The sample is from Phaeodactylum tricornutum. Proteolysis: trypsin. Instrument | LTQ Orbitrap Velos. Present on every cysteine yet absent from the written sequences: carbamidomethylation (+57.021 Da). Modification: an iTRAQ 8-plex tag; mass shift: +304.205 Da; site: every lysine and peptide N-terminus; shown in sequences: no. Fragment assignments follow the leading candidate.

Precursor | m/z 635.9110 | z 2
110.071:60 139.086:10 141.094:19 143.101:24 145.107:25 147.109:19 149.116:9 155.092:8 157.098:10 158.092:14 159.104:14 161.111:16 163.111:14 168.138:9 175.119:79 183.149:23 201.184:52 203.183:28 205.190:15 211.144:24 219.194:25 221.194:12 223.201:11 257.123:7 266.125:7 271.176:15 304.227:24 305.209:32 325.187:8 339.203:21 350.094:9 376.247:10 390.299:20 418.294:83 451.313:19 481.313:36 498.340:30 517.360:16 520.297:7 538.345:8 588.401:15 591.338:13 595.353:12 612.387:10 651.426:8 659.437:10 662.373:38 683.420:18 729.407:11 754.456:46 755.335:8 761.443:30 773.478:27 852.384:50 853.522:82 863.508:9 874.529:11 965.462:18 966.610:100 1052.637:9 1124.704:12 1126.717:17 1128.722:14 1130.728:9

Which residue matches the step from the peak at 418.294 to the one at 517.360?
The gap comes to 99.066. The residue that fits is valine (V), residue mass 99.068.

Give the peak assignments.
175.12 is y1 +R | 498.34 is y4 +PLL | 612.39 is y5 +N | 683.42 is y6 +A | 754.46 is y7 +A | 853.52 is y8 +V | 418.29 is b1 +I | 517.36 is b2 +V | 588.40 is b3 +A | 659.44 is b4 +A | 773.48 is b5 +N | 158.09 is y1-NH3 | 271.18 is y2-NH3 | 481.31 is y4-NH3 | 595.35 is y5-NH3 | 390.30 is a1 | 183.15 is PL-CO internal | 211.14 is PL internal | 257.12 is AAN internal | 325.19 is NPL internal

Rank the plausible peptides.
IVAANPLLR (confidence 0.99)